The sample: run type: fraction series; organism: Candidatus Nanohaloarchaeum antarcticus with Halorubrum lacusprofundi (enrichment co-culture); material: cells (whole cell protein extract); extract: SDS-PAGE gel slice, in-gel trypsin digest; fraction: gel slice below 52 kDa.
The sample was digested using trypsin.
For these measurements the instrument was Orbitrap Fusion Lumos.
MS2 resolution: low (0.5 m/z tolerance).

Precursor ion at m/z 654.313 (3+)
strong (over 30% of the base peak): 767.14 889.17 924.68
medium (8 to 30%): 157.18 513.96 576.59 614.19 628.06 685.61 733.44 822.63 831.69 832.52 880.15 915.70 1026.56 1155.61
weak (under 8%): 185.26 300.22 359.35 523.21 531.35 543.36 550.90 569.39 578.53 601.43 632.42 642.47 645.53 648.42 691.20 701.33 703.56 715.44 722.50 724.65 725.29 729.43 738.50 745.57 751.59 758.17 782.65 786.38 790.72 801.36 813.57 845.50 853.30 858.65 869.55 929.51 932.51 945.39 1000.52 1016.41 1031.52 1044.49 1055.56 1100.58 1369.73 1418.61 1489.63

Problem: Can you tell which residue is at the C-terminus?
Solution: Arginine (R)

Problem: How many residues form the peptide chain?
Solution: Number of residues: 17.

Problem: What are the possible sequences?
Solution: LADEYDVEH[+57.0215]VTTGDALR [probable, 90%]

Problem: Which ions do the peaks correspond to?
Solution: y15^2 (889.17), y16^2 (924.68), y13^2 (767.14), y8 (832.52), y7 (733.44), y12^2 (685.61), y14^2 (831.69), y11^2 (628.06), y9 (1026.56), y9^2 (513.96), y10 (1155.61), y15-18^2 (880.15), y14-18^2 (822.63), y16-18^2 (915.70), a2 or y1-18 (157.18), y3 (359.35), y6 (632.42), b2 (185.26), y10^2 (578.53), b3 (300.22), y5 (531.35), y7-18 (715.44), y12 (1369.73), y10-18^2 (569.39)

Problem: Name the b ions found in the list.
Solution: b2 and b3.